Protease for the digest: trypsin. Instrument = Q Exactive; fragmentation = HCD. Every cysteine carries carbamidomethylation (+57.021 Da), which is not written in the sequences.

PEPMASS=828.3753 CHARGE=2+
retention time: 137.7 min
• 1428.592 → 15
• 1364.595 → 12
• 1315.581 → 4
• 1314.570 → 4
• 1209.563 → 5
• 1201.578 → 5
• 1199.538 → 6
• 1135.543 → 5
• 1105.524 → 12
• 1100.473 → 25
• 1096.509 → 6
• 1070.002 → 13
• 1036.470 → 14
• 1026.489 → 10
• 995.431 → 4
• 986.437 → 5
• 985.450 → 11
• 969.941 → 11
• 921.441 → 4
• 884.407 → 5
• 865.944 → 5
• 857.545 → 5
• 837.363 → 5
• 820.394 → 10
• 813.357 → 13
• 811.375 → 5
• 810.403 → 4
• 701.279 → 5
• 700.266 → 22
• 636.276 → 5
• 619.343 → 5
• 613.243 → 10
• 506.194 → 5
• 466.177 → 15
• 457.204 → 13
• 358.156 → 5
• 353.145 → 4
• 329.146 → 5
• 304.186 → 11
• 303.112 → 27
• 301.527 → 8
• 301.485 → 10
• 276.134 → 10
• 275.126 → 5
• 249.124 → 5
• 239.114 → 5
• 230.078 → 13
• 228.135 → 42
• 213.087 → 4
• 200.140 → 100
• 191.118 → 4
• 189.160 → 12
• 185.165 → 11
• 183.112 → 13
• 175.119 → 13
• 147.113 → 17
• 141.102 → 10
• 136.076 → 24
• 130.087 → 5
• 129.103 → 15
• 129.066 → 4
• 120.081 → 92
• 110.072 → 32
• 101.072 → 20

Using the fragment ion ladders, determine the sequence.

Charge 2+ and m/z 828.3753 put the neutral mass of the precursor at 1654.736 Da.

The y ladder begins at 19.018 (water plus a proton) and is read from the C-terminus:
y2 303.112: +284.094 = a gap that fits H + M(+15.99) (order open)
y3 466.177: +163.065 = Y
y4 613.243: +147.066 = F
y5 700.266: +87.023 = S
y6 813.357: +113.091 = L/I
y7 884.407: +71.050 = A
y8 985.450: +101.043 = T
y9 1100.473: +115.023 = D
y10 1199.538: +99.065 = V
y11 1314.570: +115.032 = D
Difference between MH+ and the last y ion: 341.17 = an open gap

Start at 1.007 (a proton) and follow the b series from the N-terminus:
b2 228.135: +227.128 = a gap that fits A + R, or L/I + N, or Q + V (order open)
b4 457.204: +229.069 = a gap that fits D + N (order open)

Joining the ladders at b 228.135 and y 1314.570: 114.05 = N

The steps fix <227.128>NDVDTALSFY<284.094>, where a mass stands for residues that they leave open. L is written for L/I.

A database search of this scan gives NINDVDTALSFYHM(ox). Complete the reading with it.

NI weighs 227.127, for the gap of 227.128.
HM(ox) weighs 284.094, for the gap of 284.094.
Calculated mass 1654.730 Da; observed 1654.736 Da.

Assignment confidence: almost certain
Identified fragments: 110.07 = immonium H; 120.08 = immonium F; 136.08 = immonium Y; 200.14 = a2; 228.14 = b2; 230.08 = int. ND; 239.11 = y2-CH4SO; 303.11 = y2; 329.15 = int. NDV; 457.20 = b4; 466.18 = y3; 613.24 = y4; 636.28 = y5-CH4SO; 700.27 = y5; 813.36 = y6; 820.39 = y7-CH4SO; 884.41 = y7; 921.44 = y8-CH4SO; 985.45 = y8; 1026.49 = b10-NH3; 1036.47 = y9-CH4SO; 1100.47 = y9; 1135.54 = y10-CH4SO; 1199.54 = y10; 1314.57 = y11; 1315.58 = y11 M+1; 1428.59 = y12